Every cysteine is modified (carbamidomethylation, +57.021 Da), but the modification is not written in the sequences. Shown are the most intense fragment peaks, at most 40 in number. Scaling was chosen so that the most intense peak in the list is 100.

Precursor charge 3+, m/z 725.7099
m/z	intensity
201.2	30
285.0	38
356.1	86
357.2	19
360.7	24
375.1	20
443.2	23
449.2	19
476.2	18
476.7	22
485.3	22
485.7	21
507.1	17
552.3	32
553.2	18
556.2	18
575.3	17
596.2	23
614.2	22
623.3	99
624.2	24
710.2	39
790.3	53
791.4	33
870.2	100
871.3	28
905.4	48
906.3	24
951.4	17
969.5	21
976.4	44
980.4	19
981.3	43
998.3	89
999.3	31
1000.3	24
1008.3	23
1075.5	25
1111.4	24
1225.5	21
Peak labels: [(375.1, "y3"), (575.3, "y5"), (790.3, "y8"), (905.4, "y9"), (976.4, "y10"), (1075.5, "y11"), (201.2, "b2"), (556.2, "b5"), (969.5, "b9-H2O"), (791.4, "y8 iso1"), (906.3, "y9 iso1")]
Proposed peptides: {"ISINKDNTTIVADGGTAEEVK": "90%"}
Mods: none; Calculated monoisotopic mass: 2174.1067 Da; Error: +0.6 ppm

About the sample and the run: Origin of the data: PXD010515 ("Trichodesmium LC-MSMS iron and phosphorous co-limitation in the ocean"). This sample is of Trichodesmium erythraeum IMS101 origin. Experimental condition: strain: IMS101. Cleaved with trypsin. MS instrument: Orbitrap Fusion. Fragment masses are of low resolution, good to about 0.5 m/z.